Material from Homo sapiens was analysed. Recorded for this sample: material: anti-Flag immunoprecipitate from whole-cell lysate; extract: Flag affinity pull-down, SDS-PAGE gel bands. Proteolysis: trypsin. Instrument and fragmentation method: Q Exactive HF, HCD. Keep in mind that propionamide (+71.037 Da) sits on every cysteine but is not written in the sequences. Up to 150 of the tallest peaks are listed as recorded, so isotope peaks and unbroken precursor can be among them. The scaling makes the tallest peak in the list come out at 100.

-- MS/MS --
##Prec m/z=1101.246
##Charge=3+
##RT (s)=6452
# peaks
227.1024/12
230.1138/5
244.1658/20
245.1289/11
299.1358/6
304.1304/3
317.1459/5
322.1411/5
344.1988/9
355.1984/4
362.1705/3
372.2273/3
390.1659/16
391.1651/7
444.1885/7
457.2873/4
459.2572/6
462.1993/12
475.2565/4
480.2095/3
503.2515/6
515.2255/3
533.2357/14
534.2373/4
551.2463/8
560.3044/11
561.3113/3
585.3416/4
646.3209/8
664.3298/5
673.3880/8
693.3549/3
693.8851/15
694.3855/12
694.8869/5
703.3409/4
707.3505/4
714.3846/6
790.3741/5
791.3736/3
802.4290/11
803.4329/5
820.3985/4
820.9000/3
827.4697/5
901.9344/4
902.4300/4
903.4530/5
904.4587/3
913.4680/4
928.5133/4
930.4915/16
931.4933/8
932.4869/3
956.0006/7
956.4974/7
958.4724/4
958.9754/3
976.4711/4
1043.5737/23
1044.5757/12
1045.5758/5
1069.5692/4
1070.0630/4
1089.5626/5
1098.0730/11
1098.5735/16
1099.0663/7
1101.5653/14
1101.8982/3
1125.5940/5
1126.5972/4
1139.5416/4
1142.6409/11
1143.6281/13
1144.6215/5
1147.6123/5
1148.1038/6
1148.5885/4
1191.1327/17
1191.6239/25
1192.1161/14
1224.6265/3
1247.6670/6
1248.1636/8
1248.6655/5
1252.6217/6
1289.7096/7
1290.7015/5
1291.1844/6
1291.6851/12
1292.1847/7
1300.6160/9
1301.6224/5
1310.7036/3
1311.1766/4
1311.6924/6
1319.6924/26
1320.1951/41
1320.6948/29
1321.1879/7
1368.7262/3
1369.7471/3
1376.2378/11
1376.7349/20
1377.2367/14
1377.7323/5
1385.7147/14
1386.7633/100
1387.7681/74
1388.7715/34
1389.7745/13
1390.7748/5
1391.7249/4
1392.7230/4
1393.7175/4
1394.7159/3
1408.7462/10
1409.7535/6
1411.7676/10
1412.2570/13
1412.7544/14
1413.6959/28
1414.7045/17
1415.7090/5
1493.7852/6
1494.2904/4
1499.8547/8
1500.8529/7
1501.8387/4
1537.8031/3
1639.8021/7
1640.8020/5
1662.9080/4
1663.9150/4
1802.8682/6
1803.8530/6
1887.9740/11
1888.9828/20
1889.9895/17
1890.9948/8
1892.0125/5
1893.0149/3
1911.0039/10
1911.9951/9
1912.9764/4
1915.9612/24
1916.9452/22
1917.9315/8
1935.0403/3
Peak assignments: y2 +PK 244.1658; y3 +Q 372.2273; y4 +S 459.2572; y5 +T 560.3044; y6 +I 673.3880; y7 +E 802.4290; y8 +Q 930.4915; y9 +L 1043.5737; y10 +V 1142.6409; y11 +F 1289.7096; y12 +P 1386.7633; y12^2 693.8851; y13 +L 1499.8547; y14 +Y 1662.9080; y16 +PE(na) 1911.0039; y16^2 956.0006; y18^2 +NL 1069.5692; y19^2 +G 1098.0730; y20^2 +V 1147.6123; y21^2 +S 1191.1327; y22^2 +I 1247.6670; y23^2 +S 1291.1844; y24^2 +G 1319.6924; y25^2 +L 1376.2378; y26^2 +A 1411.7676; b3 +SAA 230.1138; b4 +S 317.1459; b5 +Y 480.2095; b6 +A 551.2463; b7 +L 664.3298; b15 1391.7249; b17 +PE(na) 1639.8021; b18 +Y 1802.8682; b19 +L 1915.9612; y3-NH3 355.1984; y8-NH3 913.4680; y12-NH3 1369.7471; y24-H2O^2 1310.7036; y24-NH3^2 1311.1766; b4-H2O 299.1358; b5-H2O 462.1993; b6-H2O 533.2357; b7-H2O 646.3209; b8-H2O 703.3409; b9-H2O 790.3741; b10-H2O 903.4530; b12-H2O 1089.5626; internal-PF 245.1289; internal-ASY-H2O 304.1304; internal-ASY 322.1411; internal-PFV 344.1988; internal-LPE(na) 362.1705; internal-PFVLQ 585.3416; internal-PFVLQE 714.3846; b6-H2O iso1 534.2373; y5 iso1 561.3113; y12^2 iso1 694.3855; y12^2 iso2 694.8869; b9-H2O iso1 791.3736; y7 iso1 803.4329; b10-H2O iso1 904.4587; y8 iso1 931.4933; y16^2 iso1 956.4974; y9 iso1 1044.5757; y9 iso2 1045.5758; y18^2 iso1 1070.0630; y19^2 iso1 1098.5735; y19^2 iso2 1099.0663; y21^2 iso1 1191.6239; y21^2 iso2 1192.1161; y22^2 iso1 1248.1636; y22^2 iso2 1248.6655; y23^2 iso1 1291.6851; y23^2 iso2 1292.1847; y24^2 iso1 1320.1951; y24^2 iso2 1320.6948; y24^2 iso3 1321.1879; y25^2 iso1 1376.7349; y25^2 iso2 1377.2367; y25^2 iso3 1377.7323; y12 iso1 1387.7681; y12 iso2 1388.7715; y12 iso3 1389.7745; b15 iso1 1392.7230; b15 iso2 1393.7175; b15 iso3 1394.7159; y26^2 iso1 1412.2570; y26^2 iso2 1412.7544; y13 iso1 1500.8529; b17 iso1 1640.8020; y14 iso1 1663.9150; y16 iso1 1911.9951
Best hit: SAASYALGSISVGNLPEYLPFVLQEITSQPK and a sodium ion in place of a proton (+21.982 Da), position not fixed by the fragments
Certainty: probable, 90%
Could also be: none
Protein: Cullin-associated NEDD8-dissociated protein 1 (CAND1, Q86VP6)
Neutral mass: 3300.716 Da